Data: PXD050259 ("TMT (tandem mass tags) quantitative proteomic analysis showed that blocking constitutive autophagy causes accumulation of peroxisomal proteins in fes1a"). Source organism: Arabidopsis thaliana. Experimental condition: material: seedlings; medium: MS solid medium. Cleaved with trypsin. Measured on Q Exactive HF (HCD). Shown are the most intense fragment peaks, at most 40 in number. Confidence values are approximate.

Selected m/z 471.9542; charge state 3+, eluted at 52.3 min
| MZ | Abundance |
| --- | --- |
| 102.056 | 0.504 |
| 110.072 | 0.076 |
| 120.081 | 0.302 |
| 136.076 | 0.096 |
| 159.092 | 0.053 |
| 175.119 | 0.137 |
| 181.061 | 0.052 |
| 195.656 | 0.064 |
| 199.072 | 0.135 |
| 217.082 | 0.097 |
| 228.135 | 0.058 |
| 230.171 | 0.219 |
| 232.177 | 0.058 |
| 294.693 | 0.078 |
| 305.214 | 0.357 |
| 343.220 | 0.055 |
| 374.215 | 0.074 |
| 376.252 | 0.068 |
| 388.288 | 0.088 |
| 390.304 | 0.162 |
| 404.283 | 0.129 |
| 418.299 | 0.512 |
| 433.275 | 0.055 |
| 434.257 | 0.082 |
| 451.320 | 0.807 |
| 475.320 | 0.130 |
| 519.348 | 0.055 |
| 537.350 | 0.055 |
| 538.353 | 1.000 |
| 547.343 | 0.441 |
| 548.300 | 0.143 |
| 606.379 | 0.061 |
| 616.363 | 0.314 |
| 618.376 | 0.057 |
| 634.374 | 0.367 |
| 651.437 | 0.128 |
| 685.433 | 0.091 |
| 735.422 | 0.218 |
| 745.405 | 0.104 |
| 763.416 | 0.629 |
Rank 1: (+304.21)-IESELSK(+304.21), weak, 60%; alternatively (+304.21)-LESELSK(+304.21), very weak, 20%; alternatively (+304.21)-LESEISK(+304.21), very weak, 20%
Measured neutral mass: 1412.841 Da
Identified fragments for the leading candidate: 451.320 (y1), 538.353 (y2), 651.437 (y3), 434.257 (y5 2+), 418.299 (b1), 547.343 (b2), 634.374 (b3), 763.416 (b4), 616.363 (b3-H2O), 745.405 (b4-H2O), 390.304 (a1), 519.348 (a2), 606.379 (a3), 735.422 (a4), 199.072 (internal ES-H2O), 217.082 (internal ES), 102.056 (imm(E)), 305.214 (whole tag)